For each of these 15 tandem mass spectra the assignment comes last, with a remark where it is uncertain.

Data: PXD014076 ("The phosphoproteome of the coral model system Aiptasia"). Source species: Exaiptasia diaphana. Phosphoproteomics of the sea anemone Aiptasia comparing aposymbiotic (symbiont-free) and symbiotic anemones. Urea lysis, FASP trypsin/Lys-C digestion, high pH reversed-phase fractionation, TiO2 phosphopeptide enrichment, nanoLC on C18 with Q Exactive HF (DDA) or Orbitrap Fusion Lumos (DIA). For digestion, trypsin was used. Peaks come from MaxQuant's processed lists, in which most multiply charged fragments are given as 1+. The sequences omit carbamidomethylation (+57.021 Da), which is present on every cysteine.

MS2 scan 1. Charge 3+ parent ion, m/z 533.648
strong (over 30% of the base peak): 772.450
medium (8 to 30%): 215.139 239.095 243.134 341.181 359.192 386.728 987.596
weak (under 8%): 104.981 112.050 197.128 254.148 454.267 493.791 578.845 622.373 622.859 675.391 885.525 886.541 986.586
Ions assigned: 772.450 -> y7, 215.139 -> a2, 386.728 -> y7++, 243.134 -> b2, 359.192 -> int SAVT, 987.596 -> y9 M+1, 986.586 -> y9, 885.525 -> y8, 197.128 -> int PV, 622.373 -> y12++, 675.391 -> y6, 578.845 -> y11++, 493.791 -> y9++
Best hit: EIISAVTIPVMAKAR
Reliability: confident
Lower-ranked matches: none
PTMs: none | From protein: pyridoxal 5'-phosphate synthase (glutamine hydrolyzing) (A0A913XTY1)

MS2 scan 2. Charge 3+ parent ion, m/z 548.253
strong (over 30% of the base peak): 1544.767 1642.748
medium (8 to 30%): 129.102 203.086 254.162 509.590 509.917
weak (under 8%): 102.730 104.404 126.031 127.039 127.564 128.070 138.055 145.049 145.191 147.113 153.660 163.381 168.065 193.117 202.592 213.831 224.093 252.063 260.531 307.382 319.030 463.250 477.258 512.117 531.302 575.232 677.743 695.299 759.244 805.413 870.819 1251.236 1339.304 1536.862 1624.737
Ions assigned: 1642.748 -> precursor, 129.102 -> y1-H2O, 254.162 -> b2, 147.113 -> y1, 805.413 -> y7, 695.299 -> y12++, 463.250 -> y4
Best hit: RPS[+79.9663]SSKDNDITQSK
Reliability: doubtful
Lower-ranked matches: RPSS[+79.9663]SKDNDITQSK - doubtful; RPSSS[+79.9663]KDNDITQSK - doubtful
These differ only in where the modification sits.
From protein: Dynamin N-terminal domain-containing protein (A0A913XXL3)

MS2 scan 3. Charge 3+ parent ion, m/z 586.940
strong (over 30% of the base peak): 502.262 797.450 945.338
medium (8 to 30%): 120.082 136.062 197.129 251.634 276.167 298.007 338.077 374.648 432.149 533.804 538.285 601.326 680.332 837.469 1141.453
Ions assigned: 797.450 -> y7, 502.262 -> y4, 945.338 -> b8-NH3, 601.326 -> y5, 432.149 -> b7++, 197.129 -> int VP, 1141.453 -> b10-NH3, 276.167 -> y2, 251.634 -> y4++
Best hit: QDSS[+79.9663]LHDVPVVPETR
Reliability: tentative
Lower-ranked matches: QDS[+79.9663]SLHDVPVVPETR - tentative
These differ only in where the modification sits.
From protein: Uncharacterized protein (A0A913XW44)

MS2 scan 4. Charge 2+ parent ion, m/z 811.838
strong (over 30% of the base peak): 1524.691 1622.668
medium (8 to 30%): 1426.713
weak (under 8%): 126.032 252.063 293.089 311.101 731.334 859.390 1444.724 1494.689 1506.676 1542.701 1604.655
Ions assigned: 1622.668 -> precursor
Best hit: RRS[+79.9663]ASSSSEGS[+79.9663]PVR
Reliability: doubtful
Lower-ranked matches: RRSAS[+79.9663]SSSEGS[+79.9663]PVR - doubtful; RRSASS[+79.9663]SSEGS[+79.9663]PVR - doubtful; RRSASSS[+79.9663]SEGS[+79.9663]PVR - doubtful
These differ only in where the modification sits.

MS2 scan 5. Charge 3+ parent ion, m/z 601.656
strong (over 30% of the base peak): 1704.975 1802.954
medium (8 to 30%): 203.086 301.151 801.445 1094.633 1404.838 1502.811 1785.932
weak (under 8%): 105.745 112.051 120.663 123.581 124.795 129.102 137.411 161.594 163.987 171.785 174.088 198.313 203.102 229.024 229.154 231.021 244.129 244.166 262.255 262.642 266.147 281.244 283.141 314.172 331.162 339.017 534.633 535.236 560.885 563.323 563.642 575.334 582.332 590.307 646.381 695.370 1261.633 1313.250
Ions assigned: 1802.954 -> precursor, 1094.633 -> y10, 1502.811 -> y13, 1404.838 -> y13-H3PO4, 801.445 -> y14++, 301.151 -> b3, 563.642 -> y15+++, 646.381 -> y12-H3PO4++, 283.141 -> b3-H2O, 1261.633 -> y11, 695.370 -> y12++, 534.633 -> y14+++, 174.088 -> a2, 314.172 -> y3-NH3, 244.166 -> y2, 582.332 -> y11-H3PO4++, 129.102 -> y1-H2O
Best hit: NSVIKS[+79.9663]PVRSPLNSPK
Reliability: leaning
Lower-ranked matches: NSVIKSPVRS[+79.9663]PLNSPK - doubtful
These differ only in where the modification sits.

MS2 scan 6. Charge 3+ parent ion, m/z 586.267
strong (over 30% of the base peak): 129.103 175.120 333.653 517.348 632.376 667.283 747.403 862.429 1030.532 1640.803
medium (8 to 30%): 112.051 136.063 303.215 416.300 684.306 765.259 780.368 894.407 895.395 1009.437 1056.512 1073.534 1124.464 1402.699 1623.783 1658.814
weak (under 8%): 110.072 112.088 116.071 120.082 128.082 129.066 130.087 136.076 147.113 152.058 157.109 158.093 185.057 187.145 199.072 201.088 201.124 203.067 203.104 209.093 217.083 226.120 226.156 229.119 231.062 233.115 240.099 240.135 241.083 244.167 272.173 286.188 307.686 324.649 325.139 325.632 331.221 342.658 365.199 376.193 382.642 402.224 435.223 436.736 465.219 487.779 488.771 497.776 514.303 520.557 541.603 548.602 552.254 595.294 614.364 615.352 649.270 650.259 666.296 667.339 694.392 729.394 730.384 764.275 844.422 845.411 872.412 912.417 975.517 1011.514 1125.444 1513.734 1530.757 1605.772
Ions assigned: 175.120 -> y1, 862.429 -> y7, 517.348 -> y4, 747.403 -> y6, 632.376 -> y5, 416.300 -> y3, 765.259 -> b6-NH3, 1402.699 -> y12-H3PO4, 303.215 -> y2, 684.306 -> b6-H3PO4, 975.517 -> y8, 844.422 -> y7-H2O, 845.411 -> y7-NH3, 286.188 -> y2-NH3, 382.642 -> b6-H2O++, 112.088 -> immonium R-NH3, 729.394 -> y6-H2O, 307.686 -> y5-H2O++, 240.099 -> b2-NH3, 158.093 -> y1-NH3, 157.109 -> y1-H2O, 614.364 -> y5-H2O, 615.352 -> y5-NH3, 764.275 -> b6-H2O, 1530.757 -> y13-H3PO4, 912.417 -> b8-H3PO4, 730.384 -> y6-NH3, 342.658 -> b6-H3PO4++, 667.339 -> y11++, 365.199 -> y6-H2O++
Best hit: QQS[+79.9663]RSDIDDDTLKR
Reliability: fairly confident
Lower-ranked matches: QQSRS[+79.9663]DIDDDTLKR - doubtful
These differ only in where the modification sits.
PTMs: phosphorylation on S3

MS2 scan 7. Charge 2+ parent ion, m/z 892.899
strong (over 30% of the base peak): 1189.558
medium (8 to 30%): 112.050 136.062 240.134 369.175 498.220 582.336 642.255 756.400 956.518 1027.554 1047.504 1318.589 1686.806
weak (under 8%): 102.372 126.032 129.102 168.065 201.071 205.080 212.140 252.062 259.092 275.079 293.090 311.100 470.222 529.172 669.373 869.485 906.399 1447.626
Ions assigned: 582.336 -> y5, 956.518 -> y9, 1027.554 -> y10, 756.400 -> y7, 369.175 -> int SSPP, 869.485 -> y8, 669.373 -> y6
Best hit: S[+79.9663]SM[+15.9949]ENLASLSSPPNVR
Reliability: tentative
Lower-ranked matches: SS[+79.9663]M[+15.9949]ENLASLSSPPNVR - doubtful
These differ only in where the modification sits.
From protein: Centrosomin N-terminal motif 1 domain-containing protein (A0A913YF40)

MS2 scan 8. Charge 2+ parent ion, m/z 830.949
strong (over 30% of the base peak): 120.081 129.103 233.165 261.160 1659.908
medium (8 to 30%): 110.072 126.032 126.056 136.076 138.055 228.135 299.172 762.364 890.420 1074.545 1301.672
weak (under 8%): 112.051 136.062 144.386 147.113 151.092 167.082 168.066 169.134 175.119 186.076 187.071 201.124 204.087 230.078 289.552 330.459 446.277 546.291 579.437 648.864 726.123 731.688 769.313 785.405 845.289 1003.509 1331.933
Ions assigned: 233.165 -> a2, 261.160 -> b2, 120.081 -> immonium F, 129.103 -> y1-H2O, 762.364 -> y7, 1301.672 -> y13, 1074.545 -> y10, 299.172 -> int GGLA, 228.135 -> int GGL, 890.420 -> y8, 1003.509 -> y9, 546.291 -> y5, 147.113 -> y1
Best hit: IFVGGLALQTDNDGLK
Reliability: confident
Lower-ranked matches: none
PTMs: none | From protein: RRM domain-containing protein (A0A913YGR6)

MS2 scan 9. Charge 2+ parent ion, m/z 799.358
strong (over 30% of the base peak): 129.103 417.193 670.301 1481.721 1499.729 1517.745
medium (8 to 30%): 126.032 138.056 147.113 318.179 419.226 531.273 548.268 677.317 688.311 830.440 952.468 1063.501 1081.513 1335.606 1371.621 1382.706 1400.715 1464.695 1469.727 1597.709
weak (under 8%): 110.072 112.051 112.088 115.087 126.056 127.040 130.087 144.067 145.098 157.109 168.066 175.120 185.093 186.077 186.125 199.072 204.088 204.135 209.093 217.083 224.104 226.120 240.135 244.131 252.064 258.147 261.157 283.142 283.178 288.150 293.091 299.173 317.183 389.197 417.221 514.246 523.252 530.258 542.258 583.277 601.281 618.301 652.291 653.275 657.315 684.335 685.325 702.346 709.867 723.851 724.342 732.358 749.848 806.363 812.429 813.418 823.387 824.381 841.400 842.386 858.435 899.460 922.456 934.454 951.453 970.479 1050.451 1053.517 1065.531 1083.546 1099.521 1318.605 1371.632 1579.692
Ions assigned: 670.301 -> b6-H3PO4, 129.103 -> y1-H2O, 417.193 -> b3, 830.440 -> y8, 419.226 -> y4, 1597.709 -> precursor, 952.468 -> b9-H3PO4, 548.268 -> y5, 1081.513 -> b10-H3PO4, 677.317 -> b13-H3PO4++, 318.179 -> y3, 147.113 -> y1, 601.281 -> b5, 130.087 -> y1-NH3, 261.157 -> y2, 389.197 -> a3, 288.150 -> b2, 514.246 -> b4, 530.258 -> y5-H2O, 824.381 -> b8-H3PO4, 899.460 -> y9-H3PO4, 812.429 -> y8-H2O, 283.178 -> int PGK, 813.418 -> y8-NH3, 1083.546 -> y11-H3PO4, 244.131 -> y2-NH3, 112.088 -> immonium R-NH3, 1050.451 -> b9
Best hit: RMEPSS[+79.9663]PGKETGNK
Reliability: confident
Lower-ranked matches: none
PTMs: phosphorylation on S6 | From protein: Uncharacterized protein (A0A913YDW3)

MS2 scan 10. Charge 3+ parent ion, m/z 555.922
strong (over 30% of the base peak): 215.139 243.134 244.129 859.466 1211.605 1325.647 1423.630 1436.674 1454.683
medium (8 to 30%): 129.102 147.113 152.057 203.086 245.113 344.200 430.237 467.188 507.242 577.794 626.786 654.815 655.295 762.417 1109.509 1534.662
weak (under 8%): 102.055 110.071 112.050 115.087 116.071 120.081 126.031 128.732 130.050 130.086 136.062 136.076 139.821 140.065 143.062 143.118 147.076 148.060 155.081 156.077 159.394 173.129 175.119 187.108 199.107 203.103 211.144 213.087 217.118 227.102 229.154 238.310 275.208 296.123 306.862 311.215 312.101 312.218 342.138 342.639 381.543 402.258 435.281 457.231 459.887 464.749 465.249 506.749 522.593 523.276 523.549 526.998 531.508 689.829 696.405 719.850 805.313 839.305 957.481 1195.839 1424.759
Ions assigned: 1325.647 -> y12-H3PO4, 215.139 -> a2, 859.466 -> y7, 243.134 -> b2, 1211.605 -> y11-H3PO4, 1423.630 -> y12, 1454.683 -> y13-H3PO4, 129.102 -> y1-H2O, 1534.662 -> y13-H2O, 430.237 -> y7++, 762.417 -> y6, 147.113 -> y1, 626.786 -> y10++, 655.295 -> y11++, 577.794 -> y10-H3PO4++, 275.208 -> y2, 465.249 -> y8-H3PO4++ M+1, 227.102 -> int PE, 464.749 -> y8-H3PO4++, 102.055 -> immonium E, 130.086 -> y1-NH3, 199.107 -> int PE-CO, 155.081 -> int GP, 120.081 -> immonium F
Best hit: IENGPES[+79.9663]PPFNEKK
Reliability: confident
Lower-ranked matches: none
PTMs: phosphorylation on S7 | From protein: Groucho/TLE N-terminal Q-rich domain-containing protein (A0A913Y7V6)

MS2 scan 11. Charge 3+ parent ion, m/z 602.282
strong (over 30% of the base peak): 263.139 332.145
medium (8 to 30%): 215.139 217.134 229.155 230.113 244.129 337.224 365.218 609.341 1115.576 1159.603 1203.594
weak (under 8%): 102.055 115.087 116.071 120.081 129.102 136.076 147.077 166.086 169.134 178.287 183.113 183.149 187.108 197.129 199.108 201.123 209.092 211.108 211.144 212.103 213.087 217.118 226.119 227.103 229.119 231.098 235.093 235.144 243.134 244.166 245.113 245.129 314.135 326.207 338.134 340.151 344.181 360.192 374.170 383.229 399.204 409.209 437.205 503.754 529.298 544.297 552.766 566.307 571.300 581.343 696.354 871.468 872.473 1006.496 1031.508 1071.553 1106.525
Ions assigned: 365.218 -> y3, 1203.594 -> y11-H3PO4, 136.076 -> immonium Y, 120.081 -> immonium F, 183.113 -> y3++, 129.102 -> y1-H2O, 187.108 -> b2
Best hit: VSAFVYAIT[+79.9663]S[+79.9663]AAVAFK
Reliability: tentative
Lower-ranked matches: VSAFVY[+79.9663]AITS[+79.9663]AAVAFK - doubtful; VSAFVY[+79.9663]AIT[+79.9663]SAAVAFK - doubtful
These differ only in where the modification sits.

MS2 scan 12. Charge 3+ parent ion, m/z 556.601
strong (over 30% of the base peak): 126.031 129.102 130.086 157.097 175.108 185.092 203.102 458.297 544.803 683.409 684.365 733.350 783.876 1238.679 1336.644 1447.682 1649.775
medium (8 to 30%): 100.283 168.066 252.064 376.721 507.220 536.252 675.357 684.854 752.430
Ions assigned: 1447.682 -> y12-H2O, 175.108 -> a2, 733.350 -> y12++, 458.297 -> y4, 1336.644 -> y11, 203.102 -> b2, 684.365 -> y12-H3PO4++, 185.092 -> b2-H2O, 1238.679 -> y11-H3PO4, 683.409 -> y6, 130.086 -> y1-NH3, 783.876 -> y13++, 129.102 -> y1-H2O, 376.721 -> y7-H3PO4++, 752.430 -> y7-H3PO4
Best hit: TTETQEKS[+79.9663]PQPLTK
Reliability: fairly confident
Lower-ranked matches: none
PTMs: phosphorylation on S8 | From protein: Fragile site-associated protein C-terminal domain-containing protein (A0A913YQH6)

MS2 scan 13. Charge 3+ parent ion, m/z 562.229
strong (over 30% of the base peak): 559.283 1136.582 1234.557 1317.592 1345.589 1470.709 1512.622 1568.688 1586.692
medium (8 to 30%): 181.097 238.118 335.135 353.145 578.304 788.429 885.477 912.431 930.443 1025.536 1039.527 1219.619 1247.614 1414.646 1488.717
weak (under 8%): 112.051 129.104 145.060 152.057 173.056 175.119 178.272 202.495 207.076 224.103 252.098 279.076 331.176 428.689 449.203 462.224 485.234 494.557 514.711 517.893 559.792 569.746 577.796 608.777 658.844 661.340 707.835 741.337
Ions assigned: 1234.557 -> y11, 1136.582 -> y11-H3PO4, 559.283 -> y5, 1317.592 -> y12-H3PO4, 1512.622 -> y13, 1414.646 -> y13-H3PO4, 353.145 -> b4-H3PO4, 1039.527 -> y10-H3PO4, 175.119 -> y1, 608.777 -> y11-H2O++, 279.076 -> int PT[+79.9663], 514.711 -> b10-H3PO4++, 145.060 -> a2, 173.056 -> b2, 252.098 -> b3-H2O
Best hit: DGPT[+79.9663]PPRSGT[+79.9663]PSAER
Reliability: leaning
Lower-ranked matches: DGPT[+79.9663]PPRS[+79.9663]GTPSAER - doubtful
These differ only in where the modification sits.
From protein: UBR-type domain-containing protein (A0A913YR09)

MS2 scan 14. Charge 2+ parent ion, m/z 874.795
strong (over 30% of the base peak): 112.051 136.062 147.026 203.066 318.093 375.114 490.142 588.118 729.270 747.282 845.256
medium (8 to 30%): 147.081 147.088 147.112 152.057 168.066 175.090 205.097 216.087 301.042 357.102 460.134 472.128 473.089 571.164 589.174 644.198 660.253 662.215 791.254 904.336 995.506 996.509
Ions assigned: 490.142 -> y5-H3PO4, 747.282 -> y8-H3PO4, 318.093 -> y3-H3PO4, 375.114 -> y4-H3PO4, 845.256 -> y8, 588.118 -> y5, 203.066 -> y2-H3PO4, 473.089 -> y4, 175.090 -> a2, 660.253 -> y7-H3PO4, 791.254 -> b8, 904.336 -> b9, 644.198 -> b7-H2O, 662.215 -> b7, 301.042 -> y2
Best hit: AMGGDDDEISGLDGDS[+79.9663]D
Reliability: confident
Lower-ranked matches: none
PTMs: phosphorylation on S16 | From protein: Alpha-and gamma-adaptin-binding protein p34 (A0A913XBS8)

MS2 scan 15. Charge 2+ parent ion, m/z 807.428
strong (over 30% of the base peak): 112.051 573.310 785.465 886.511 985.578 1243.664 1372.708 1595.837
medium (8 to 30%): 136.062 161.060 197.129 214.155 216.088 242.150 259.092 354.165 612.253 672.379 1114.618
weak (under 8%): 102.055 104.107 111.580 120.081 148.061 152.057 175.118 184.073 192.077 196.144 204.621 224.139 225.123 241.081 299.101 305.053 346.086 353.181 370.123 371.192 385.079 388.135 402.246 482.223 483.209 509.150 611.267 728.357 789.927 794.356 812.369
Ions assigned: 886.511 -> y8, 573.310 -> y5, 1372.708 -> y12, 985.578 -> y9, 785.465 -> y7, 1243.664 -> y11, 672.379 -> y6, 1114.618 -> y10, 259.092 -> int EE, 214.155 -> a2, 242.150 -> b2, 354.165 -> b3-NH3, 612.253 -> b5-NH3, 353.181 -> b3-H2O, 241.081 -> int EE-H2O, 225.123 -> b2-NH3, 483.209 -> b4-NH3, 611.267 -> b5-H2O, 224.139 -> b2-H2O, 402.246 -> y3, 812.369 -> b7-NH3, 102.055 -> immonium E, 371.192 -> b3, 175.118 -> y1, 370.123 -> int EEE-H2O, 482.223 -> b4-H2O, 388.135 -> int EEE
Best hit: QLEEEVTLVGNNLR
Reliability: confident
Lower-ranked matches: none
PTMs: none | From protein: Tropomyosin (A0A913Y901)